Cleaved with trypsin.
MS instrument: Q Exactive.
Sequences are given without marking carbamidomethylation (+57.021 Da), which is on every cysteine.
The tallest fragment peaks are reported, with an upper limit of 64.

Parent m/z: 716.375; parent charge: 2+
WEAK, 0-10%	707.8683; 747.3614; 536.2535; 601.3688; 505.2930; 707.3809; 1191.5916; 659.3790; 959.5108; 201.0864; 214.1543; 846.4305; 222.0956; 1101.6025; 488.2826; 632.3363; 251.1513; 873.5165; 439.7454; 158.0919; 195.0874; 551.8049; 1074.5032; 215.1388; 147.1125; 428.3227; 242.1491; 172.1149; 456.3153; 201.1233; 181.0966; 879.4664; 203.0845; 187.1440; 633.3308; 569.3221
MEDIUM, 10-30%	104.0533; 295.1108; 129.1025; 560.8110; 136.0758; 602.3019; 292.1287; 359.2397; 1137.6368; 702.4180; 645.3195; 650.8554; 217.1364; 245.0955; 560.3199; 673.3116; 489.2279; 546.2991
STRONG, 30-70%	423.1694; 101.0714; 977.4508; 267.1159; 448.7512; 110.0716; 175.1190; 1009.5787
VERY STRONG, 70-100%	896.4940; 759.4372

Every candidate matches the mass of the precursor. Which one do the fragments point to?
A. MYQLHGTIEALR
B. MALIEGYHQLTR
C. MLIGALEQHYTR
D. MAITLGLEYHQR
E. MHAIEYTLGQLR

A, which is MYQLHGTIEALR. How many b and y ions match? 17 for A, 3 for B, 2 for C, 3 for D and 2 for E.

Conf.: 99%
Matched peaks:
- 896.4940: y8
- 759.4372: y7
- 423.1694: b3
- 101.0714: immonium Q
- 267.1159: a2
- 448.7512: y8++
- 110.0716: immonium H
- 175.1190: y1
- 1009.5787: y9
- 104.0533: immonium M
- 295.1108: b2
- 560.8110: y10-NH3++
- 136.0758: immonium Y
- 292.1287: YQ internal
- 359.2397: y3
- 1137.6368: y10
- 702.4180: y6
- 645.3195: a5
- 650.8554: y11++
- 560.3199: y10-H2O++
- 673.3116: b5
- 536.2535: b4
- 601.3688: y5
- 505.2930: y9++
- 201.0864: EA internal
- 214.1543: QL-CO internal
- 488.2826: y4
- 251.1513: LH internal
- 439.7454: y8-H2O++
- 158.0919: y1-NH3
- 195.0874: HG internal
- 215.1388: TI internal
- 242.1491: QL internal
- 879.4664: y8-NH3
- 187.1440: TI-CO internal
- 569.3221: y10++